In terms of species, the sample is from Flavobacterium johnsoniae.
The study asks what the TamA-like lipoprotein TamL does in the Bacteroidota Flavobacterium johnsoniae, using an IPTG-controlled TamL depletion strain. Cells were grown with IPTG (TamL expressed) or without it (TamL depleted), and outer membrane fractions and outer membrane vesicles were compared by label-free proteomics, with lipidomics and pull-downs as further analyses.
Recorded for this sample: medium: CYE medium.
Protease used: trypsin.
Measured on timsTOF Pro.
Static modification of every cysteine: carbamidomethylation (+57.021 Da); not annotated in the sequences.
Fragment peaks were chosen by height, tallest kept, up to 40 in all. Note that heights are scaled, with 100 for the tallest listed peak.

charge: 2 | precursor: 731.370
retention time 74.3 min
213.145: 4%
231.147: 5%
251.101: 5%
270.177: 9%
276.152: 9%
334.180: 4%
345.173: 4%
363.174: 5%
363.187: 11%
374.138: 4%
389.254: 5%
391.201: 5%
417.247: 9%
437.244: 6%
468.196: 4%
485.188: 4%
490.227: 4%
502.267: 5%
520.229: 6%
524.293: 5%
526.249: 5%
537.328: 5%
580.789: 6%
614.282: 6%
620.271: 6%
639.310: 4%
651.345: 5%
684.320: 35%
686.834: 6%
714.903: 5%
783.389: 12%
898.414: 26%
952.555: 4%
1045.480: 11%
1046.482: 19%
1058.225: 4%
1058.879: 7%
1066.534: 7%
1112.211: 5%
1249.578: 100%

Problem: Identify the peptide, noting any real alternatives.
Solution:
#1 VIGFFDVASYSEK (99%)

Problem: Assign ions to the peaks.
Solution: internal SY = 251.10, b3 = 270.18, y2 = 276.15, y3-H2O = 345.17, y3 = 363.19, a4 = 389.25, b4 = 417.25, y4 = 526.25, y6 = 684.32, y7 = 783.39, y8 = 898.41, y9 = 1045.48, y11 = 1249.58

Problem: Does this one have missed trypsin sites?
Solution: No site was missed.

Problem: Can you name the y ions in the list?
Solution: y2, y3, y4, y6, y7, y8, y9 and y11.

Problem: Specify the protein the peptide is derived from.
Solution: Hypothetical lipoprotein (Fjoh_1435, A5FK08), residues 296 to 308.

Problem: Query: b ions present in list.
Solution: b3 and b4.